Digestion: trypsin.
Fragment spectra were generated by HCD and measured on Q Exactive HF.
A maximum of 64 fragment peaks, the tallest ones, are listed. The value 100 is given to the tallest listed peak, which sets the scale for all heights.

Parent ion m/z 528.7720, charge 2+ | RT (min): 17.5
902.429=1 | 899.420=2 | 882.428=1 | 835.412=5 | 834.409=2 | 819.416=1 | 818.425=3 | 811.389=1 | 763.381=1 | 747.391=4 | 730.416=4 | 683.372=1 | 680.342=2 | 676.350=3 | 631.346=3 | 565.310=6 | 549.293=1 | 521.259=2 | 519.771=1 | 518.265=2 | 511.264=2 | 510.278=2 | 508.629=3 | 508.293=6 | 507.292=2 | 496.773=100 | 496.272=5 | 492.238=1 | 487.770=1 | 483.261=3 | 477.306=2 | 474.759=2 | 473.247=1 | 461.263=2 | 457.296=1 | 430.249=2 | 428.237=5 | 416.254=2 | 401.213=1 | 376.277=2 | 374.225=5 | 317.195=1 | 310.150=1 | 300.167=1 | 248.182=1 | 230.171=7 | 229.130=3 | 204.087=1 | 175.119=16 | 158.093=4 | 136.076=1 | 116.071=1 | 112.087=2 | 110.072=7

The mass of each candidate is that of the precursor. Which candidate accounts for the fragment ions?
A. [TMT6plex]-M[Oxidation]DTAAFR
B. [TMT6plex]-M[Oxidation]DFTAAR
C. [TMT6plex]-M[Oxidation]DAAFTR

The answer is B, [TMT6plex]-M[Oxidation]DFTAAR.

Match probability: 99%
Ions assigned:
| m/z | ion |
|---|---|
| 496.77 | prec-64^2+ |
| 175.12 | y1 |
| 230.17 | whole tag |
| 565.31 | y5 |
| 428.24 | b2-64 |
| 158.09 | y1-17 |
| 747.39 | b5-64 |
| 818.43 | b6-64 |
| 229.13 | y2-17 |
| 676.35 | b4-64 |
| 112.09 | imm(R-17) |
| 680.34 | y6 |
| 300.17 | y3-17 |
| 882.43 | b6 |
| 401.21 | y4-17 |
| 811.39 | b5 |
| 519.77 | prec-18^2+ |
| 317.20 | y3 |
| 492.24 | b2 |